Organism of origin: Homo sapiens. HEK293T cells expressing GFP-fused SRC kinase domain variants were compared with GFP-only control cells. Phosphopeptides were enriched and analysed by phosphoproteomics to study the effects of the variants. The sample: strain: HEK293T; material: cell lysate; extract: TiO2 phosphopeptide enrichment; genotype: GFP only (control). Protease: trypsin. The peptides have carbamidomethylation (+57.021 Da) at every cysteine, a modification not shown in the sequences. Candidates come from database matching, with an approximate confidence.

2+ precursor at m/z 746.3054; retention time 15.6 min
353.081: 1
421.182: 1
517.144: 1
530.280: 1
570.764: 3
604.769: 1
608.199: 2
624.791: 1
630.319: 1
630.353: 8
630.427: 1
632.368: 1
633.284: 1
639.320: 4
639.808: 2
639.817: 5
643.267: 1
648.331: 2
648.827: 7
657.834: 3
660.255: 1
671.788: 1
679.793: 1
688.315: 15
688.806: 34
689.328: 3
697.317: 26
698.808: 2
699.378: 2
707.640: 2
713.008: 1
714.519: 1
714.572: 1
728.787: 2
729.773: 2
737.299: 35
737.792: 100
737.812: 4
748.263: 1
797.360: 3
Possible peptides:
1) QGS[+79.9663]GRES[+79.9663]PSLASR - 80%
Precursor neutral mass: 1490.596 Da
Identified fragments:
353.081	b3
604.769	y11-H3PO4^2
630.353	y6
633.284	y12-H3PO4^2
697.317	precursor-H3PO4^2
699.378	y7-H3PO4
737.299	precursor-H2O^2
737.792	precursor-NH3^2
797.360	y7